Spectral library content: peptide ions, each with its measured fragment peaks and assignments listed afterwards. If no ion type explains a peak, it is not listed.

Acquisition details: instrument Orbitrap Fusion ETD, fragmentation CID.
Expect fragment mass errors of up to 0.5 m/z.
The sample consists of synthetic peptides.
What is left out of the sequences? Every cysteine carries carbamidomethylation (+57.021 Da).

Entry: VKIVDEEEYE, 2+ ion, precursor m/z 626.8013
311.09 , 3543 = y2
341.12 , 848 = b3
422.14 , 1168 = y3-H2O or b4-H2O
440.24 , 5414 = b4
553.24 , 1986 = b9++
555.24 , 2525 = b5
569.13 , 2128 = y4
617.54 , 10000 = prec-H2O++
684.35 , 3013 = b6
795.24 , 868 = y6-H2O
813.27 , 6253 = y6
814.25 , 1441 = y6 13C
912.31 , 1019 = y7
942.34 , 8671 = b8
943.30 , 1667 = b8 13C
1025.39 , 2233 = y8
1105.42 , 9592 = b9
1106.48 , 2111 = b9 13C
Match confidence: 99%

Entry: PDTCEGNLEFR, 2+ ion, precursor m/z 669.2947
322.06 , 1107 = y2
451.18 , 586 = y3
563.40 , 813 = y9++
660.51 , 10000 = prec-H2O++
735.28 , 962 = y6
736.31 , 505 = y6 13C
864.35 , 695 = y7
1024.40 , 490 = y8
1125.39 , 561 = y9
1163.37 , 720 = b10
1164.39 , 637 = b10 13C
Match confidence: 99%

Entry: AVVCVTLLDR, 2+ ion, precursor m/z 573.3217
290.10 , 1245 = y2
403.12 , 1914 = y3
430.18 , 1041 = b4
488.33 , 10000 = y8++
516.27 , 1495 = y4
529.26 , 2439 = b5
530.23 , 695 = b5 13C
564.01 , 3516 = prec-H2O++
617.27 , 3962 = y5
618.28 , 743 = y5 13C
630.30 , 872 = b6
716.33 , 2103 = y6
743.38 , 1005 = b7
856.41 , 1220 = b8
876.35 , 4114 = y7
877.35 , 959 = y7 13C
975.42 , 2406 = y8
Match confidence: 99%

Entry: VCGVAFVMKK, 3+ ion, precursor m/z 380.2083
120.09 , 346 = immonium F
232.03 , 334 = a2
242.99 , 818 = b2-NH3
253.19 , 502 = y4++
260.03 , 1450 = b2
317.13 , 277 = b3
362.20 , 1052 = y6++
406.18 , 1257 = y3
407.15 , 271 = y3 13C
411.91 , 231 = y7++
416.21 , 256 = b4
440.22 , 7314 = y8++
487.17 , 897 = b5
488.32 , 232 = b5 13C
505.29 , 1135 = y4
506.22 , 379 = y4 13C
520.45 , 10000 = y9++
634.22 , 914 = b6
635.21 , 288 = b6 13C
652.28 , 251 = y5
723.29 , 317 = y6
Match confidence: 99%

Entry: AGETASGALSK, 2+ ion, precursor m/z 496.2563
234.09 , 609 = y2
258.00 , 551 = b3
341.11 , 333 = b4-H2O
347.18 , 486 = y3
359.12 , 815 = b4
412.13 , 1027 = b5-H2O
413.15 , 163 = b5-H2O 13C
418.21 , 294 = y4
430.13 , 1594 = b5
431.12 , 283 = b5 13C
432.18 , 652 = y9++
475.20 , 1547 = y5
476.24 , 323 = y5 13C
487.37 , 10000 = prec-H2O++
517.15 , 467 = b6
562.29 , 3901 = y6
563.25 , 834 = y6 13C
627.20 , 189 = b8-H2O
633.28 , 2084 = y7
634.29 , 515 = y7 13C
645.18 , 232 = b8
734.28 , 2179 = y8
735.28 , 681 = y8 13C
740.28 , 270 = b9-H2O
758.26 , 586 = b9
845.30 , 324 = b10
863.34 , 220 = y9
Match confidence: 99%

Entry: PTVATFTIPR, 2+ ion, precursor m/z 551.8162
181.06 , 712 = b2-H2O
199.09 , 1152 = b2
272.10 , 2910 = y2
280.05 , 1567 = b3-H2O
298.07 , 881 = b3
369.13 , 1759 = b4
385.16 , 1245 = y3
452.16 , 1774 = b5-H2O
470.14 , 1393 = b5
486.23 , 3416 = y4
487.23 , 518 = y4 13C
542.90 , 10000 = prec-H2O++
599.18 , 1506 = b6-H2O
617.23 , 730 = b6
633.31 , 4395 = y5
634.25 , 717 = y5 13C
700.32 , 759 = b7-H2O
734.31 , 5835 = y6
735.29 , 1213 = y6 13C
805.36 , 5752 = y7
806.37 , 1366 = y7 13C
813.33 , 1102 = b8-H2O
831.30 , 753 = b8
904.41 , 5757 = y8
905.44 , 1571 = y8 13C
1005.46 , 1116 = y9
Match confidence: 99%